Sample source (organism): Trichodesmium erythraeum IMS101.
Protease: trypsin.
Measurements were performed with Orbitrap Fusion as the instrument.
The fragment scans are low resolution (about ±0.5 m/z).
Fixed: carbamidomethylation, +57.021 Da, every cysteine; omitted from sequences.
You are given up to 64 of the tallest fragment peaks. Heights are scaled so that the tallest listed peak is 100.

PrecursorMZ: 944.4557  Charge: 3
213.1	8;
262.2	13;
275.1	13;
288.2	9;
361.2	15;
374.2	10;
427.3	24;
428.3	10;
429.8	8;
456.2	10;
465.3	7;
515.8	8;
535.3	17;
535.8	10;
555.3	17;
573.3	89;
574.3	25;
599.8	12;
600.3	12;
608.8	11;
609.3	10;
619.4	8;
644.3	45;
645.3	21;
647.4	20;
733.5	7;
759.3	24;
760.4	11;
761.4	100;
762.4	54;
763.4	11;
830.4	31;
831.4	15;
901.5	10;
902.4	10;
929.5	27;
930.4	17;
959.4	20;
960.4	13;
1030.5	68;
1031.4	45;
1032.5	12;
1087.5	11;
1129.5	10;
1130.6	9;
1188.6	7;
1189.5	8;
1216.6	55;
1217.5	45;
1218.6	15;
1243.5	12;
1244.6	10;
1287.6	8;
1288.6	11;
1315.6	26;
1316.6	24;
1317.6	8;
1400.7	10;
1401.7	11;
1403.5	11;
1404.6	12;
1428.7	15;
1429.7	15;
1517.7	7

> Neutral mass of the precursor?
In daltons, 2830.345, from (m/z − 1.00728) × 3.

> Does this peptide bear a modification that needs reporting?
No, nothing to report.

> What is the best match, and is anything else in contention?
- RFETINPATGEVICNVAEADAPDVDK | 99%

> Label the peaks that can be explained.
m/z 262.2: y2
m/z 361.2: y3
m/z 429.8: b7^2+
m/z 465.3: b8^2+
m/z 515.8: b9^2+ or y10^2+
m/z 555.3: y5-H2O
m/z 573.3: y5
m/z 574.3: y5 isotope
m/z 608.8: b11^2+
m/z 644.3: y6
m/z 645.3: y6 isotope
m/z 647.4: b5
m/z 733.5: a6
m/z 759.3: y7
m/z 760.4: y7 isotope
m/z 761.4: b6
m/z 762.4: b6 isotope
m/z 830.4: y8
m/z 831.4: y8 isotope
m/z 929.5: b8
m/z 930.4: b8 isotope
m/z 959.4: y9
m/z 960.4: y9 isotope
m/z 1030.5: y10
m/z 1031.4: y10 isotope
m/z 1087.5: b10
m/z 1129.5: y11
m/z 1188.6: a11
m/z 1216.6: b11
m/z 1217.5: b11 isotope
m/z 1243.5: y12
m/z 1244.6: y12 isotope
m/z 1315.6: b12
m/z 1316.6: b12 isotope
m/z 1403.5: y13
m/z 1404.6: y13 isotope
m/z 1428.7: b13
m/z 1429.7: b13 isotope

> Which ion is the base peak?
The peak at m/z 761.4 comes from b6, that is, the first 6 residues (RFETIN), charge 1+.